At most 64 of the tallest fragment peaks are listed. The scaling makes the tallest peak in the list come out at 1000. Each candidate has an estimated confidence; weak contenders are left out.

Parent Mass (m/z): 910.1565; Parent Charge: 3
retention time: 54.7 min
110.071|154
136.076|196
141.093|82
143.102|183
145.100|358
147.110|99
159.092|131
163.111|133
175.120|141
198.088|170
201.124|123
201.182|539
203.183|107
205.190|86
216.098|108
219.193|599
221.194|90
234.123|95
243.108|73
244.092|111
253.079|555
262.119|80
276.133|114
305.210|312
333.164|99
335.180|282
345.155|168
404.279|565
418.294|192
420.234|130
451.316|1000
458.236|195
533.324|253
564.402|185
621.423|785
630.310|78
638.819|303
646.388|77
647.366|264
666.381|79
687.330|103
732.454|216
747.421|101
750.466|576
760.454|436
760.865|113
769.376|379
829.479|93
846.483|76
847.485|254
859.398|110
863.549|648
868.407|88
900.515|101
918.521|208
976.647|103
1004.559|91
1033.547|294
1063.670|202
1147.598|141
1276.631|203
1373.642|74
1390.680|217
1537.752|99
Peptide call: (itraq8)-VENLSADNENFQSIIEGLK(itraq8)
Posterior probability: 99%
Matched intensity: 54% | Bond coverage: 18 of 18 | Species: Penaeus vannamei | Residues the ladder does not order: none
What each peak is: {"198.088": "int(QS-H2O)", "201.124": "int(LS)", "216.098": "int(QS)", "234.123": "int(NF-CO)", "244.092": "int(EN)", "262.119": "int(NF)", "276.133": "int(FQ)", "404.279": "b1", "451.316": "y1", "533.324": "b2", "564.402": "y2", "621.423": "y3", "647.366": "b3", "732.454": "y4-H2O", "750.466": "y4", "760.454": "b4", "829.479": "b5-H2O", "847.485": "b5", "863.549": "y5", "900.515": "b6-H2O", "918.521": "b6", "976.647": "y6", "1033.547": "b7", "1063.670": "y7", "1147.598": "b8", "1276.631": "b9", "1373.642": "b10-NH3", "1390.680": "b10", "1537.752": "b11"}

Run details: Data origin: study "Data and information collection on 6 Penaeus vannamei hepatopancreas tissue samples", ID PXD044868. Derived from Penaeus vannamei. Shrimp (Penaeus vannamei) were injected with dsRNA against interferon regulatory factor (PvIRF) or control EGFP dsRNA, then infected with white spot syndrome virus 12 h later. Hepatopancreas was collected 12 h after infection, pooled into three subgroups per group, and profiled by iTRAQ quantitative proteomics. The sample: material: hepatopancreas; treatment: white spot syndrome virus infection; time: 12 h post infection. Proteins were digested with trypsin. The mass spectrometer was Q Exactive HF.